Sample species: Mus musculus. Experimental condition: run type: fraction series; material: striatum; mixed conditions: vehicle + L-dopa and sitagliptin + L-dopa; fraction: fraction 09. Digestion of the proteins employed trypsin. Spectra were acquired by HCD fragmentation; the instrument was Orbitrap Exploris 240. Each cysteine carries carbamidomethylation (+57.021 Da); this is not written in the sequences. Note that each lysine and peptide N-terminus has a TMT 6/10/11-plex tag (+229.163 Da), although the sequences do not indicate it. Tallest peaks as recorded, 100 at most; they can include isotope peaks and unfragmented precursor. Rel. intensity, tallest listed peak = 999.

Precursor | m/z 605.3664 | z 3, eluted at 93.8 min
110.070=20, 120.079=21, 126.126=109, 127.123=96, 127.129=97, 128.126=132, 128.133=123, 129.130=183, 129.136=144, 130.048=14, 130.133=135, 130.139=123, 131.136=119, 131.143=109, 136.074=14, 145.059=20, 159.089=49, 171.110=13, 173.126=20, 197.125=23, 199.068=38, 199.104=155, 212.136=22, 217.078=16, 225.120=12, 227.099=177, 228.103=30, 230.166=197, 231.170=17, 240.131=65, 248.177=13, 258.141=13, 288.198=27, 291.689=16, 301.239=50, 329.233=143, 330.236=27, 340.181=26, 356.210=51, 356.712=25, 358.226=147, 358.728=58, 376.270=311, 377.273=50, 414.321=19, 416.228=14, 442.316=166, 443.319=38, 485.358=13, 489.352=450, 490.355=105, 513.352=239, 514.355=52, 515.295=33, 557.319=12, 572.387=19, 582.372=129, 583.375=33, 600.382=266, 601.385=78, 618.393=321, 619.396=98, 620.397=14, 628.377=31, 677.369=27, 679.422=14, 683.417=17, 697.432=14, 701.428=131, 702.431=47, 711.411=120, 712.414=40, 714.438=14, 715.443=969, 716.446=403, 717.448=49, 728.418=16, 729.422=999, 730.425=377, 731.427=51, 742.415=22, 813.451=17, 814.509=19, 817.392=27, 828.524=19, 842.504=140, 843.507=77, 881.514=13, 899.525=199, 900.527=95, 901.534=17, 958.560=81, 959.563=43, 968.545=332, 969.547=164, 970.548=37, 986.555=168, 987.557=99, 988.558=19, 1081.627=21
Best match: VIASELGSLPELK [99%]
Modifications: only the fixed ones; Bonds covered: 12 of 12; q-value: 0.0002; From protein: Leucine--tRNA ligase, cytoplasmic (Lars1, Q8BMJ2); Observed mass: 1813.077 Da; Order not shown by the fragments: none
Annotation: 729.422 b5; 715.443 y4; 489.352 y2; 716.446 y4 13C; 730.425 b5 13C; 968.545 b8-H2O; 618.393 y3; 376.270 y1; 600.382 b4; 513.352 b3; 899.525 b7; 230.166 cleaved tag; 129.130 reporter ion; 227.099 int(PE); 986.555 b8; 442.316 b2; 969.547 b8-H2O 13C; 199.104 int(PE-CO); 358.226 y4++; 129.136 reporter ion; 329.233 b1; 842.504 b6; 130.133 reporter ion; 128.126 reporter ion; 701.428 a5; 582.372 b4-H2O; 130.139 reporter ion; 128.133 reporter ion; 711.411 b5-H2O; 131.136 reporter ion; 131.143 reporter ion; 126.126 reporter ion; 490.355 y2 13C; 987.557 b8 13C; 619.396 y3 13C; 127.129 reporter ion; 127.123 reporter ion; 900.527 b7 13C; 958.560 a8; 601.385 b4 13C; 843.507 b6 13C; 240.131 int(LGS-H2O); 358.728 y4++ 13C; 514.355 b3 13C; 731.427 b5 13C2; 301.239 a1; 377.273 y1 13C; 717.448 y4 13C2; 702.431 a5 13C; 959.563 a8 13C; 712.414 b5-H2O 13C; 199.068 int(SE-H2O); 443.319 b2 13C; 970.548 b8-H2O 13C2; 583.375 b4-H2O 13C; 228.103 int(PE) 13C; 330.236 b1 13C; 340.181 int(LPE); 1081.627 b9-H2O; 145.059 int(GS); 414.321 a2; 572.387 a4; 814.509 a6; 988.558 b8 13C2; 828.524 y5; 231.170 cleaved tag 13C; 901.534 b7 13C2; 217.078 int(SE); 620.397 y3 13C2; 697.432 y4-H2O; 171.110 int(LG); 485.358 a3; 258.141 int(LGS); 881.514 b7-H2O